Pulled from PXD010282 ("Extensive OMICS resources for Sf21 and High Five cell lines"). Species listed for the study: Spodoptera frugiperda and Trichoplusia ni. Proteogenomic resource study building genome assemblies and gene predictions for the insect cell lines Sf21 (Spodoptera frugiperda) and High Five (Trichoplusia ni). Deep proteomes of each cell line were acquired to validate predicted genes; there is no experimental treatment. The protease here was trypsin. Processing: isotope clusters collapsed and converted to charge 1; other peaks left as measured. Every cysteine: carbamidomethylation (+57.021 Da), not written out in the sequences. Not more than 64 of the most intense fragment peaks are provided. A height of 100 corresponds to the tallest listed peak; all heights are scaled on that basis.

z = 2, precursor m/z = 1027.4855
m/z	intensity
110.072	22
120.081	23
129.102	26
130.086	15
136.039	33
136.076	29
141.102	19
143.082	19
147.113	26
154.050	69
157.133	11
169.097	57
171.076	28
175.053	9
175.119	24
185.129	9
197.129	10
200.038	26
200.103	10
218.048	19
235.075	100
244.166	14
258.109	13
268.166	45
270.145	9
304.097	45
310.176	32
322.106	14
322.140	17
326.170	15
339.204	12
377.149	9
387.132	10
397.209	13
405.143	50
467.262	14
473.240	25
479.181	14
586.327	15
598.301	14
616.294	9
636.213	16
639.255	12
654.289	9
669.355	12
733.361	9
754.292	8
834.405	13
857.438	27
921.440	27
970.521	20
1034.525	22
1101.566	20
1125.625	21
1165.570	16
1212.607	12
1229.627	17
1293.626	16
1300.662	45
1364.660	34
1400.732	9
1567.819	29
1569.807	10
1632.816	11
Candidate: SM[Oxidation]STPAVAQMLSTM[Oxidation]LYYK
Estimated confidence: 99%
Lower-ranked matches: none
PTMs: oxidation on M2 and oxidation on M14 | Formula: C89H144N20O29S3 | Precursor error: -0.3 ppm | Explained intensity: 58% | Bonds covered: 13 of 17 | Residues the ladder does not order: S1-M2, T4-V7
Peak labels: 129.10 -> y1-H2O, 130.09 -> y1-NH3, 136.08 -> imm(Y), 147.11 -> y1, 171.08 -> b2-CH4SO, 235.08 -> b2, 258.11 -> b3-CH4SO, 268.17 -> int(PAV), 270.15 -> int(TPA), 304.10 -> b3-H2O, 310.18 -> y2, 322.11 -> b3, 339.20 -> int(PAVA), 405.14 -> b4-H2O, 467.26 -> int(PAVAQ), 473.24 -> y3, 586.33 -> y4, 598.30 -> int(PAVAQM), 733.36 -> y5, 834.41 -> y6, 857.44 -> y7-CH4SO, 921.44 -> y7, 970.52 -> y8-CH4SO, 1034.53 -> y8, 1101.57 -> y9-CH4SO, 1165.57 -> y9, 1229.63 -> y10-CH4SO, 1293.63 -> y10, 1300.66 -> y11-CH4SO, 1364.66 -> y11, 1567.82 -> y14-CH4SO